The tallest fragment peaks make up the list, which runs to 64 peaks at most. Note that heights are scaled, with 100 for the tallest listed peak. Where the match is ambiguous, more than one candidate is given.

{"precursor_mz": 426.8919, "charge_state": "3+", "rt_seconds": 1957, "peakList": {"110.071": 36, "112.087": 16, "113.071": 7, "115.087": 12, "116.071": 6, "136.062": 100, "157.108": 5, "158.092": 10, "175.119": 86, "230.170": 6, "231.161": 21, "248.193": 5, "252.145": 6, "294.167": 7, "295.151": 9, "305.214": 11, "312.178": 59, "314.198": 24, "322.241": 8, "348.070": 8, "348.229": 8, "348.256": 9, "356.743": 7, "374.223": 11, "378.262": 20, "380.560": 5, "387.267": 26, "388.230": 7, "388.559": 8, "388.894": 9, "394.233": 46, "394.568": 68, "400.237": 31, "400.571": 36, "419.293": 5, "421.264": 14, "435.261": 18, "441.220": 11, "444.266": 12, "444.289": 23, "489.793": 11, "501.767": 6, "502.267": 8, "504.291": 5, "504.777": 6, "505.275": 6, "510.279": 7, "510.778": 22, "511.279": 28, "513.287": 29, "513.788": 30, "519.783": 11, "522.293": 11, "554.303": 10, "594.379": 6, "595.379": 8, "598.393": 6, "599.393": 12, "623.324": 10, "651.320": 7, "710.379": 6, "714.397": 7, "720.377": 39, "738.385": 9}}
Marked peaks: {"y1": 175.119, "y2": 312.178, "p-H3PO4^3+": 394.233, "y6-H3PO4": 720.377, "immonium H": 110.071, "b3-H3PO4^2+": 314.198, "b1^2+": 231.161, "b5-H3PO4^2+": 435.261, "immonium R-NH3": 112.087, "intact tag": 305.214, "y3": 441.220, "y5-H3PO4": 623.324, "y1-NH3": 158.092, "y4": 554.303, "y2-NH3": 295.151, "y2-H2O": 294.167, "y1-H2O": 157.108}
First choice: [+304.2071]-RPS[+79.9663]LEHR (confidence 99%)
Mods: a TMTpro tag on the N-terminus and phosphorylation on S3
Source protein: Fibroblast growth factor receptor substrate 2 (Frs2, Q8C180)
Organism: Mus musculus
Order taken from the database: P2-S3

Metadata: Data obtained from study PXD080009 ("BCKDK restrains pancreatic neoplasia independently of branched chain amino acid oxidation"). Taxon: Mus musculus. Cleavage enzyme: trypsin. Spectra were recorded on Orbitrap Fusion Lumos using HCD fragmentation.